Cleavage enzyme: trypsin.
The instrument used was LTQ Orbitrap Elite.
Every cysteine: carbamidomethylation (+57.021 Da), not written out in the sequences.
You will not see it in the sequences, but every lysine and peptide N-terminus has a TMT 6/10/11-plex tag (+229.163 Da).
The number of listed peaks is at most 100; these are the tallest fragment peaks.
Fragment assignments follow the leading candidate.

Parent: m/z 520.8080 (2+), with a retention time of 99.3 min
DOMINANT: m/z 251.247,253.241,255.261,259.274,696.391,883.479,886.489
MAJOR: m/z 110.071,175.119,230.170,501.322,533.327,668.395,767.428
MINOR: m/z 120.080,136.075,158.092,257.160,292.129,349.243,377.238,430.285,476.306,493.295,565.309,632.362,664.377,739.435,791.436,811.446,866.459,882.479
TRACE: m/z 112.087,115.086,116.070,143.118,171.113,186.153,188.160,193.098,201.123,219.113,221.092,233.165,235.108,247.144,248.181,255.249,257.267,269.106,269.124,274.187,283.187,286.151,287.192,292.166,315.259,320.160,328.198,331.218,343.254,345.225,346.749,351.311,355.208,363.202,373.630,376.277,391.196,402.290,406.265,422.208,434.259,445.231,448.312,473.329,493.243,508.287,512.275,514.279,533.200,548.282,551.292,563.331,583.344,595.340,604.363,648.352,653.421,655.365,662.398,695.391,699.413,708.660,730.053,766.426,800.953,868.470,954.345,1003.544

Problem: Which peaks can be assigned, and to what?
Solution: 112.087 (imm R-17); 120.080 (imm F); 136.075 (imm Y); 158.092 (y1-17); 175.119 (y1); 230.170 (intact tag); 257.160 (y2-17); 274.187 (y2); 292.129 (int(GYA)); 320.160 (int(VGY)); 328.198 (y3-17); 345.225 (y3); 349.243 (a1); 377.238 (b1); 391.196 (int(VGYA)); 448.312 (a2); 476.306 (b2); 508.287 (y4); 533.327 (b3); 548.282 (y5-17); 565.309 (y5); 664.377 (y6); 668.395 (a4); 696.391 (b4); 739.435 (a5); 767.428 (b5)

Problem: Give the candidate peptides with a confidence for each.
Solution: FVGYAVR - firm, 99%

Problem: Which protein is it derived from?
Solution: TEPP protein (MGAL_10B057165, A0A8B6EWV8), residues 147 to 153 (other genes whose proteins hold it: 1).

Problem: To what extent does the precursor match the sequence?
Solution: With a calculated m/z of 520.8082, the error comes to -0.3 ppm.

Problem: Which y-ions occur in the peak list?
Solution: y1, y2, y3, y4, y5 and y6.